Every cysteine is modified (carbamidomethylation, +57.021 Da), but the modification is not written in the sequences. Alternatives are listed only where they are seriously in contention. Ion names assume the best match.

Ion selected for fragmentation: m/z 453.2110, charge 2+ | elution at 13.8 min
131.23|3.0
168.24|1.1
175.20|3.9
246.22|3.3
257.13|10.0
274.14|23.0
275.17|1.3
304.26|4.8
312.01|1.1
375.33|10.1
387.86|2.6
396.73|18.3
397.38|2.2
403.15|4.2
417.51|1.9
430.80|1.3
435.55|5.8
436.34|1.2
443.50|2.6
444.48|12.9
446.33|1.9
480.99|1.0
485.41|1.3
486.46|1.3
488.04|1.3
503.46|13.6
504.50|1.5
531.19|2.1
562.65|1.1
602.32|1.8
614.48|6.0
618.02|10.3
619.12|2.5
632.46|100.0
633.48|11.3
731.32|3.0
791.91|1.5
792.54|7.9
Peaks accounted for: [(632.46, "y5"), (274.14, "b2"), (396.73, "y6 2+"), (503.46, "y4"), (444.48, "precursor-H2O 2+"), (633.48, "y5 iso1"), (375.33, "y3 or a3"), (257.13, "b2-NH3"), (792.54, "y6"), (614.48, "y5-H2O"), (304.26, "y2"), (403.15, "b3"), (175.20, "y1"), (246.22, "a2"), (731.32, "b6"), (387.86, "y6-H2O 2+"), (531.19, "b4"), (504.50, "y4 iso1")]
Top candidate: LCEQAER
Conf.: confident
PTMs: only the fixed ones | Theoretical neutral mass: 904.4073 Da | Precursor mass error: +0.2 ppm | Matched intensity: 84% | Bond coverage: 6 of 6 | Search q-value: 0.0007

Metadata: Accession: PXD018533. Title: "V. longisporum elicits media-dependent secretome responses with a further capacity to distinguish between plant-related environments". The sample was prepared from Verticillium longisporum. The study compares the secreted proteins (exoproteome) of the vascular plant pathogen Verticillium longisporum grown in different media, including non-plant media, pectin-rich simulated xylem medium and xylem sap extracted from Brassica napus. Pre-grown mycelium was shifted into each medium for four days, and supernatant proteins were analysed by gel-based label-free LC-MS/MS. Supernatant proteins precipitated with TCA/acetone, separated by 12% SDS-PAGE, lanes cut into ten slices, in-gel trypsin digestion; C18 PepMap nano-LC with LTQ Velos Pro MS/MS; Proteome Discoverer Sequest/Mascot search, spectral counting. Conditions of this sample: strain: Vl43; material: culture supernatant (exoproteome); medium: simulated xylem medium; time: 4 days in test medium after 4 days pre-culture. The proteins had been digested by trypsin. Instrument: LTQ Orbitrap Velos; fragmentation: CID. Fragment m/z values are accurate only to about 0.5.